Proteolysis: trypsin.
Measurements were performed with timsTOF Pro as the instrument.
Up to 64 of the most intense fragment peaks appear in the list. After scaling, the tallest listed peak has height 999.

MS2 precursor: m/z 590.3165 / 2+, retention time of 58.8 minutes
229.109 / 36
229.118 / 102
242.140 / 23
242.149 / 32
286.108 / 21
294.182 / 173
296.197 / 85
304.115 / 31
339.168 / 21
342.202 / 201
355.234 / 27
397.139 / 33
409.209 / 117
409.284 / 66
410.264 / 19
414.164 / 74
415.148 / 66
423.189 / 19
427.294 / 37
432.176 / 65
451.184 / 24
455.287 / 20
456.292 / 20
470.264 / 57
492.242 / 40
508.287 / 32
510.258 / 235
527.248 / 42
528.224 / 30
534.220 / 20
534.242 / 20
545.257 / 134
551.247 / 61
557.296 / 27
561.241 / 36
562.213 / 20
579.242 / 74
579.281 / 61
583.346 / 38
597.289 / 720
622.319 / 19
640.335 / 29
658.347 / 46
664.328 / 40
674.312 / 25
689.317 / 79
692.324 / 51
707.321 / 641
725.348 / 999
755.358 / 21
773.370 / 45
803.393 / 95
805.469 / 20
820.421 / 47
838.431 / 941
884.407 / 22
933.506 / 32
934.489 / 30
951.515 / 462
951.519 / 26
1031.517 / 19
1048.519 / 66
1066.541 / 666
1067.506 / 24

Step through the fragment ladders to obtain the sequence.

With a charge of 2+, the precursor at m/z 590.3165 amounts to 1178.618 Da as a neutral molecule.

Stepping through the y ions from the C-terminus, beginning from water plus a proton (19.018):
y2 294.182: +275.164 = a gap that fits F + K (order open)
y3 409.209: +115.027 = D
y4 510.258: +101.049 = T
y5 597.289: +87.031 = S
y6 725.348: +128.059 = Q
y7 838.431: +113.083 = L/I
y8 951.515: +113.084 = L/I
y9 1066.541: +115.026 = D
How far from the last y ion to MH+? 113.08 = L/I

In the b series, reading runs from the N-terminus and begins at a proton (1.007):
b2 229.118: +228.111 = a gap that fits D + L/I, or E + V, or M + P (order open)
b3 342.202: +113.084 = L/I
b4 455.287: +113.085 = L/I
b5 583.346: +128.059 = Q

These singly charged ions give only part of the sequence: LDLLQSTD{275.164}. Mass does not tell L from I, so L stands for either.

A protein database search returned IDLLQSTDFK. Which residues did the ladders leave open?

FK weighs 275.163, for the gap of 275.164.
Its calculated mass is 1178.618 Da, and the precursor gives 1178.618.

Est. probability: 0.99
Peak labels:
  294.182 y2+
  409.209 y3+
  510.258 y4+
  597.289 y5+
  725.348 y6+
  838.431 y7+
  951.515 y8+
  1066.541 y9+
  229.118 b2+
  342.202 b3+
  455.287 b4+
  583.346 b5+
  492.242 y4-H2O+
  579.281 y5-H2O+
  820.421 y7-H2O+
  933.506 y8-H2O+
  934.489 y8-NH3+
  427.294 a4+
  242.149 internal LQ
  304.115 internal STD
  355.234 internal LLQ
  432.176 internal QSTD
  451.184 internal STDF
  470.264 internal DLLQ